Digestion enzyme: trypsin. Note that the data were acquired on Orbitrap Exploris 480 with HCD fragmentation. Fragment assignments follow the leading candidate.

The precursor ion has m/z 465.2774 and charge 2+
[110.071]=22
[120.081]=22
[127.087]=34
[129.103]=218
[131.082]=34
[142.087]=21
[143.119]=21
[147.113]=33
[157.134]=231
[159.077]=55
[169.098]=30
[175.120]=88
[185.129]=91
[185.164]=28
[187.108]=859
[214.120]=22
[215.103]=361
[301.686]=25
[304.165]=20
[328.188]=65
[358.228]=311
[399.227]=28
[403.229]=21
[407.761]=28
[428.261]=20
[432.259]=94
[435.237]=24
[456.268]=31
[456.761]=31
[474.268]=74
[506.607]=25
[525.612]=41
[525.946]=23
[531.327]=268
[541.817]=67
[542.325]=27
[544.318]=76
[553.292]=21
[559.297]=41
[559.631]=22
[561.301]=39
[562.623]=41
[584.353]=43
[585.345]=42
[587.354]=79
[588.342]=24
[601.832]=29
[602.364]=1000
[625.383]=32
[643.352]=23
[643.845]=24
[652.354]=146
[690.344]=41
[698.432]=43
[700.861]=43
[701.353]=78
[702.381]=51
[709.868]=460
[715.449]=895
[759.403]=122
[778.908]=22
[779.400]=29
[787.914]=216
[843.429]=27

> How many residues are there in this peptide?
8 residues long.

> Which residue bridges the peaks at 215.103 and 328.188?
A gap of 113.085 fits leucine or isoleucine (L/I), residue mass 113.084.

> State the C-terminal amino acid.
Lysine, i.e. K.

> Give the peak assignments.
147.113 -> y1, 432.259 -> y3, 531.327 -> y4, 602.364 -> y5, 301.686 -> y5(2+), 715.449 -> y6, 358.228 -> y6(2+), 407.761 -> y7(2+), 215.103 -> b2, 328.188 -> b3, 399.227 -> b4, 129.103 -> y1-18, 584.353 -> y5-18, 187.108 -> a2, 456.268 -> precursor-18(2+), 456.761 -> precursor-17(2+), 157.134 -> internal IA-28, 185.129 -> internal IA

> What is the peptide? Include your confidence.
DVIAVREK
Confidence in the match: 99%

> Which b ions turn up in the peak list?
b2, b3 and b4.

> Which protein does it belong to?
Small ribosomal subunit protein uS4 (rpsD, A0A1M6GAD1, Desulfofundulus thermosubterraneus), residues 143 to 150.

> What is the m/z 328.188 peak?
m/z 328.188: b3, the first 3 residues (DVI), charge 1+.